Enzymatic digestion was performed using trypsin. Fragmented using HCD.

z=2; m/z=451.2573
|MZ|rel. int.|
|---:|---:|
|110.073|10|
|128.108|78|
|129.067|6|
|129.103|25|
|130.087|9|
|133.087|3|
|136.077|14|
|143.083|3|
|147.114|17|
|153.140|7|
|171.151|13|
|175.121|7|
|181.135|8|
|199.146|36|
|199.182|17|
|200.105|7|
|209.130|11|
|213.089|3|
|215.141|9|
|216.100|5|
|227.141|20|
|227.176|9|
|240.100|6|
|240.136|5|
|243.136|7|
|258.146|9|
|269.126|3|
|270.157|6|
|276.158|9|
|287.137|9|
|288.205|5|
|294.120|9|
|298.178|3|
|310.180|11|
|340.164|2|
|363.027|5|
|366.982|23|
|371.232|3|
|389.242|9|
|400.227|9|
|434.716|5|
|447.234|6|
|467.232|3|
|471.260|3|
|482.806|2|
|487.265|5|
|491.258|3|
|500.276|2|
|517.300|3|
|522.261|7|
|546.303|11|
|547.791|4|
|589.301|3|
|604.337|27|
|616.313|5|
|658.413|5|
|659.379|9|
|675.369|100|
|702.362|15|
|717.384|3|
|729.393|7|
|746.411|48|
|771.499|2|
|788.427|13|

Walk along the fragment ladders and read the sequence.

The uncharged mass of the precursor at m/z 451.2573 (2+) is 900.500 Da.

Series: y; read from: C-terminus; start: water plus a proton (19.018):
y1 147.114: +128.096 = K
y2 276.158: +129.044 = E
y3 389.242: +113.084 = L/I
y4 517.300: +128.058 = Q
y5 604.337: +87.037 = S
y6 675.369: +71.032 = A
y7 746.411: +71.042 = A
From the final y ion to the whole peptide (MH+): 155.10 = L/I with the terminal +42.01

b ions: N-terminus first, starting mass one proton (1.007):
b(n) 227.141: +226.134 = a gap (residues unknown)
b(n) 298.178: +71.037 = A

With a calculated mass of 900.492 Da, [Acetyl]-LAASQIEK is the matched peptide. The steps do not tell L from I, so the letters chosen there are not shown by the ladders.

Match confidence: 99%
What each peak is: 147.114 = y1 +K, 276.158 = y2 +E, 389.242 = y3 +I, 517.300 = y4 +Q, 604.337 = y5 +S, 675.369 = y6 +A, 746.411 = y7 +A, 227.141 = b2 +[Acetyl]-LA, 298.178 = b3 +A, 129.103 = y1-H2O, 130.087 = y1-NH3, 258.146 = y2-H2O, 371.232 = y3-H2O, 500.276 = y4-NH3, 729.393 = y7-NH3, 209.130 = b2-H2O, 128.108 = a1, 199.146 = a2, 143.083 = int. AA, 215.141 = int. IE-CO, 216.100 = int. SQ, 243.136 = int. IE, 269.126 = int. ASQ-H2O, 287.137 = int. ASQ